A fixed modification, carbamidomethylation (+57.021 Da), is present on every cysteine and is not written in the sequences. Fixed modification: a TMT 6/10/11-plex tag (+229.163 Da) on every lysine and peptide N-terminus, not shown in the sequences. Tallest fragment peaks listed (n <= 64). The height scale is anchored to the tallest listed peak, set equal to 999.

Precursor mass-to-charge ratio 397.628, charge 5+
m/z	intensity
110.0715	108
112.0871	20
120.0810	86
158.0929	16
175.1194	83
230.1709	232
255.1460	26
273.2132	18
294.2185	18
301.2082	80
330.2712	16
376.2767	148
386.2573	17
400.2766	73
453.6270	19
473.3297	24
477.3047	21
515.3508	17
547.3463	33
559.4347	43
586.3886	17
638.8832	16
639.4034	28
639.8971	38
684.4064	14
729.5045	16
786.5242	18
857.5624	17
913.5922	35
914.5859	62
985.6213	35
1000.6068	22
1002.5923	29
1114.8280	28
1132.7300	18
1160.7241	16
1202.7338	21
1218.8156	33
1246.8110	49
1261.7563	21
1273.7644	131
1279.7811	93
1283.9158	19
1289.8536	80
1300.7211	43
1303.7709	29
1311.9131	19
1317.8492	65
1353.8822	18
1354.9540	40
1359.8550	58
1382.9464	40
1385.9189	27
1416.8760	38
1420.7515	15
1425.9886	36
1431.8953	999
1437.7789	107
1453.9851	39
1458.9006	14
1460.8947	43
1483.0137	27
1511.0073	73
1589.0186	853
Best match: AVFHEEEQRRPK
Match confidence: very strong
Chemical formula: C82[13C]8H144N24[15N]2O24; Backbone bonds with an ion: 7 of 11; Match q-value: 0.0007; Protein's organism: Homo sapiens; Observed mass: 1983.104 Da; Residues whose order the peaks leave open: Q8-R10
Peak identities: 376.2767: y1 | 473.3297: y2 | 913.5922: y5 | 1300.7211: y8 | 1437.7789: y9 | 301.2082: b1 | 400.2766: b2 | 547.3463: b3 | 684.4064: b4 | 1420.7515: y9-NH3 | 273.2132: a1 | 110.0715: imm. H | 112.0871: imm. R-NH3 | 120.0810: imm. F | 230.1709: intact tag

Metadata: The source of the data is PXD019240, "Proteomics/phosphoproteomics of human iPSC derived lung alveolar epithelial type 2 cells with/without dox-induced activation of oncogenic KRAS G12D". Species sampled: Homo sapiens. Sample conditions: strain: iPSC line with NKX2-1 GFP and SFTPC tdTomato reporters; material: iPSC-derived alveolar epithelial type 2 cells; genotype: doxycycline-inducible KRAS G12D in AAVS1; extract: whole proteome; tmt mix: doxycycline vs vehicle. Proteolysis was carried out with trypsin. Measured on Q Exactive HF-X. Fragment peaks have been charge-reduced to 1+ wherever their charge could be determined.